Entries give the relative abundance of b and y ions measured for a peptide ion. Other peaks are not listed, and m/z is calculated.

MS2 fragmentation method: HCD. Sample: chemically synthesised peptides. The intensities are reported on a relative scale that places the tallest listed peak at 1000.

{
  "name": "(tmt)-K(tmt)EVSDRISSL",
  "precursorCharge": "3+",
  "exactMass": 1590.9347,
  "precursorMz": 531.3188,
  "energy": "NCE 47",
  "x": [132.102, 219.134, 294.218, 306.166, 358.739, 408.273, 451.789, 509.303, 575.351, 587.353, 587.428, 690.378, 716.471, 777.410, 876.479, 1005.521, 1017.598],
  "intensity": [210, 240, 100, 20, 470, 180, 170, 1000, 350, 40, 20, 50, 40, 70, 100, 70, 70],
  "label": ["y1", "y2", "b1^2", "y3", "b2^2", "b3^2", "b4^2", "b5^2", "y5", "b6^2", "b1", "y6", "b2", "y7", "y8", "y9", "b5"]
}

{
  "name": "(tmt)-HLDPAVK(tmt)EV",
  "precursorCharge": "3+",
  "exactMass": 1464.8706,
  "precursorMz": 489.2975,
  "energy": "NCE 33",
  "x": [118.086, 184.118, 240.660, 298.174, 346.700, 367.229, 382.219, 431.753, 436.276, 480.313, 595.340, 604.387, 610.382, 674.903, 692.393, 703.455, 763.430, 774.492, 862.498, 871.545],
  "intensity": [20, 30, 20, 940, 450, 260, 280, 20, 190, 110, 1000, 600, 180, 40, 20, 320, 200, 100, 10, 120],
  "label": ["y1", "b1^2", "b2^2", "b3^2", "b4^2", "b1", "b5^2", "b6^2", "y6^2", "b2", "b3", "y3", "b7^2", "b8^2", "b4", "y4", "b5", "y5", "b6", "y6"]
}

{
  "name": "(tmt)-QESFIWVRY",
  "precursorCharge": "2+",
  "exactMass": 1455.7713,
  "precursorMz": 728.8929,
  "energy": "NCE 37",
  "x": [182.081, 338.182, 358.229, 437.251, 487.271, 574.303, 623.330, 638.356, 721.372, 736.414, 834.456, 883.482, 970.515, 1020.535, 1099.557, 1119.604],
  "intensity": [70, 100, 250, 70, 250, 280, 110, 130, 930, 80, 1000, 60, 260, 340, 210, 150],
  "label": ["y1", "y2", "b1", "y3", "b2", "b3", "y4", "b8^2", "b4", "y5", "b5", "y6", "y7", "b6", "y8", "b7"]
}

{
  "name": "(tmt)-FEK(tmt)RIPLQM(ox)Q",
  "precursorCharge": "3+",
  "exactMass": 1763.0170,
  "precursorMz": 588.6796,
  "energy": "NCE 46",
  "x": [147.076, 294.112, 377.239, 432.273, 506.281, 510.324, 566.866, 615.392, 671.934, 863.539, 1132.724, 1387.793],
  "intensity": [1000, 172, 724, 793, 724, 517, 138, 414, 276, 345, 172, 241],
  "label": ["y1", "y2", "b1", "b3^2", "b2", "b4^2", "b5^2", "b6^2", "b7^2", "b3", "b5", "y9"]
}

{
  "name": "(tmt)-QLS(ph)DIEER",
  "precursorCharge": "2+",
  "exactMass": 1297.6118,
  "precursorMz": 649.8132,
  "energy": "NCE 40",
  "x": [175.119, 304.162, 358.229, 433.204, 471.313, 546.288, 661.315, 753.338],
  "intensity": [930, 1000, 540, 90, 180, 760, 60, 40],
  "label": ["y1", "y2", "b1", "y3", "b2", "y4", "y5", "b4"]
}

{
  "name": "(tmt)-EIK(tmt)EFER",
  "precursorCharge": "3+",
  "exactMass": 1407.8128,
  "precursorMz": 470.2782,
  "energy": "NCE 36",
  "x": [175.119, 226.119, 304.162, 359.213, 415.281, 451.230, 469.269, 472.297, 479.802, 525.811, 553.337, 580.273, 617.858],
  "intensity": [1000, 20, 40, 210, 340, 250, 90, 80, 980, 290, 480, 70, 820],
  "label": ["y1", "y3^2", "y2", "b1", "b3^2", "y3", "y5^2", "b2", "b4^2", "y6^2", "b5^2", "y4", "b6^2"]
}

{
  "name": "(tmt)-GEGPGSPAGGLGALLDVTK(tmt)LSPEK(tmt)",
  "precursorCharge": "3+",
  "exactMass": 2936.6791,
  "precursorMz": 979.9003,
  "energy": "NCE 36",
  "x": [287.192, 376.276, 416.234, 473.256, 505.318, 602.371, 630.900, 680.434, 689.403, 714.362, 737.948, 794.490, 802.487, 851.032, 882.452, 939.473, 996.495, 1068.607, 1109.579, 1112.669, 1125.149, 1168.665, 1237.637, 1261.733, 1281.713, 1474.888, 1578.833],
  "intensity": [100, 1000, 300, 150, 100, 700, 250, 600, 650, 550, 150, 150, 400, 150, 200, 250, 150, 250, 250, 350, 200, 350, 150, 150, 200, 150, 200],
  "label": ["b1", "y1", "b2", "b3", "y2", "y3", "y7^2", "y8^2", "y4", "b6", "y9^2", "y10^2", "y5", "y11^2", "b8", "b9", "b10", "b19^2", "b11", "y18^2", "b20^2", "b21^2", "b13", "y22^2", "b23^2", "y9", "b16"]
}

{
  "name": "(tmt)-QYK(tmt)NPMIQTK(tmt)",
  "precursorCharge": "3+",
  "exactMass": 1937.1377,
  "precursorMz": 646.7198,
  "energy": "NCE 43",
  "x": [358.229, 376.276, 439.779, 477.323, 496.800, 521.292, 545.326, 605.382, 610.847, 718.466, 878.550, 946.559, 992.593],
  "intensity": [510, 1000, 240, 450, 900, 160, 380, 440, 250, 150, 70, 240, 90],
  "label": ["b1", "y1", "b3^2", "y2", "b4^2", "b2", "b5^2", "y3", "b6^2", "y4", "b3", "y6", "b4"]
}

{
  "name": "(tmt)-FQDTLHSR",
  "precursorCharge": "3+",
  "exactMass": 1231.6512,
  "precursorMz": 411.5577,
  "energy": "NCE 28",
  "x": [175.119, 200.109, 256.651, 262.151, 307.174, 364.688, 377.239, 399.210, 428.717, 486.261, 505.297, 512.294, 529.777, 613.342, 620.324, 721.372, 728.369, 834.456, 856.427],
  "intensity": [220, 450, 130, 270, 230, 20, 140, 1000, 10, 30, 170, 310, 20, 80, 480, 280, 40, 100, 10],
  "label": ["y1", "y3^2", "y4^2", "y2", "y5^2", "y6^2", "b1", "y3", "y7^2", "b6^2", "b2", "y4", "b7^2", "y5", "b3", "b4", "y6", "b5", "y7"]
}

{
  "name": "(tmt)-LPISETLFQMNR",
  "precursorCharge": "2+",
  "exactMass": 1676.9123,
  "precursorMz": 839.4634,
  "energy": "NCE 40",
  "x": [175.119, 289.162, 343.254, 420.202, 440.307, 548.261, 553.391, 640.423, 695.329, 769.466, 808.413, 870.513, 909.461, 983.597, 1038.504, 1125.536, 1130.666, 1238.620, 1258.724, 1335.673],
  "intensity": [160, 40, 1000, 50, 60, 50, 80, 40, 70, 70, 60, 100, 120, 80, 50, 180, 40, 70, 20, 810],
  "label": ["y1", "y2", "b1", "y3", "b2", "y4", "b3", "b4", "y5", "b5", "y6", "b6", "y7", "b7", "y8", "y9", "b8", "y10", "b9", "y11"]
}

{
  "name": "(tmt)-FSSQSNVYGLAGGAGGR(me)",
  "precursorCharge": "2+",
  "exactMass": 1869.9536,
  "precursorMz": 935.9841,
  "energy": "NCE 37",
  "x": [189.135, 246.156, 303.178, 374.215, 377.239, 431.236, 464.271, 488.258, 551.303, 559.295, 672.379, 679.361, 729.400, 766.393, 880.436, 892.464, 979.505, 991.532, 1105.575, 1142.568, 1192.607, 1199.589, 1312.673, 1320.666, 1383.711, 1407.698, 1440.732, 1494.729, 1497.754, 1568.791, 1625.812],
  "intensity": [490, 50, 140, 120, 1000, 180, 590, 340, 390, 380, 120, 500, 460, 280, 850, 500, 540, 180, 170, 240, 290, 290, 150, 110, 100, 200, 40, 370, 30, 20, 20],
  "label": ["y1", "y2", "y3", "y4", "b1", "y5", "b2", "y6", "b3", "y7", "y8", "b4", "y9", "b5", "b6", "y10", "b7", "y11", "y12", "b8", "y13", "b9", "b10", "y14", "b11", "y15", "b12", "y16", "b13", "b14", "b15"]
}